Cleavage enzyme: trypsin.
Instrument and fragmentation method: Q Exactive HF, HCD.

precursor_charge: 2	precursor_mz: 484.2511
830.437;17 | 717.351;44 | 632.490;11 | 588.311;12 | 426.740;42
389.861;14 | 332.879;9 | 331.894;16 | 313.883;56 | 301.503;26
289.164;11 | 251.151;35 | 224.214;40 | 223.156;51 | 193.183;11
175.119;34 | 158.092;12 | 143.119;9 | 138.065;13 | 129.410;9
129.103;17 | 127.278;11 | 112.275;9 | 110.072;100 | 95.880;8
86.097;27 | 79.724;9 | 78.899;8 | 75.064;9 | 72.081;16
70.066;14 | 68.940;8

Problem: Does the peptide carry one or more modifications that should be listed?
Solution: None.

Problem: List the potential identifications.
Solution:
#1 HLEAVENR, 99%

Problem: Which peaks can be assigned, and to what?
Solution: [(110.072, "immonium H"), (223.156, "a2"), (717.351, "y6"), (251.151, "b2"), (175.119, "y1"), (86.097, "immonium L/I"), (830.437, "y7"), (72.081, "immonium V"), (158.092, "y1-NH3"), (588.311, "y5"), (289.164, "y2")]